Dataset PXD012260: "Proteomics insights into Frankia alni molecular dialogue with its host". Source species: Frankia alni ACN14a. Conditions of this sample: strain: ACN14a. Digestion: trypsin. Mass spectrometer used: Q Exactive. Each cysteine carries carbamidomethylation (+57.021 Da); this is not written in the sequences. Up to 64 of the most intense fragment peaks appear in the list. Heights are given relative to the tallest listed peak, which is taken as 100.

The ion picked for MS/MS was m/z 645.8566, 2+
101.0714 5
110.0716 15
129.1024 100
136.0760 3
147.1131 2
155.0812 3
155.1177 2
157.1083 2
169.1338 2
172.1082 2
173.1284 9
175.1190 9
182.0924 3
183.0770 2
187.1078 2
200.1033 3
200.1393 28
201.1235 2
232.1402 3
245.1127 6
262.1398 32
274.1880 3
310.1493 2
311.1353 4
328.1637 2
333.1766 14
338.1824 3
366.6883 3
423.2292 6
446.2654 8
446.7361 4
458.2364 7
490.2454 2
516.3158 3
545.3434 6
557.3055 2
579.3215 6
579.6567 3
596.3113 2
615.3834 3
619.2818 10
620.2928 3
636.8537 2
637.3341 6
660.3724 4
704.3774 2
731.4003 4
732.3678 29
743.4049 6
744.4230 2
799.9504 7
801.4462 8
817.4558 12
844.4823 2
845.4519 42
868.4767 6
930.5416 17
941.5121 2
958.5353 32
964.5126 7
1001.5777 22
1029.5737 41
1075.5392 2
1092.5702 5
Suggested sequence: RFGEEIILAKD - 99%
Modifications: none
Elemental formula: C58H95N15O18
Calculated mass: 1289.6980 Da
Mass error: +0.5 ppm
Share of listed intensity explained: 53%
Cleavages seen: 6 of 10
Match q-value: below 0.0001
Taxon: Frankia alni
Observed mass: 1289.699 Da
Explained peaks:
101.0714 5 ?
110.0716 15 ?
129.1024 100 ?
136.0760 3 ?
147.1131 2 ?
155.0812 3 ?
155.1177 2 ?
157.1083 2 ?
169.1338 2 ?
172.1082 2 ?
173.1284 9 ?
175.1190 9 ?
182.0924 3 ?
183.0770 2 ?
187.1078 2 ?
200.1033 3 ?
200.1393 28 int AK
201.1235 2 ?
232.1402 3 ?
245.1127 6 y2-NH3
262.1398 32 y2
274.1880 3 ?
310.1493 2 b5²⁺
311.1353 4 ?
328.1637 2 ?
333.1766 14 y3
338.1824 3 ?
366.6883 3 b6²⁺
423.2292 6 b7²⁺
446.2654 8 y4
446.7361 4 ?
458.2364 7 ?
490.2454 2 b4
516.3158 3 ?
545.3434 6 ?
557.3055 2 ?
579.3215 6 ?
579.6567 3 ?
596.3113 2 ?
615.3834 3 ?
619.2818 10 b5
620.2928 3 ?
636.8537 2 p-H2O²⁺
637.3341 6 ?
660.3724 4 ?
704.3774 2 a6
731.4003 4 ?
732.3678 29 b6
743.4049 6 ?
744.4230 2 ?
799.9504 7 ?
801.4462 8 ?
817.4558 12 a7
844.4823 2 ?
845.4519 42 b7
868.4767 6 ?
930.5416 17 a8
941.5121 2 b8-NH3
958.5353 32 b8
964.5126 7 ?
1001.5777 22 a9
1029.5737 41 b9
1075.5392 2 ?
1092.5702 5 ?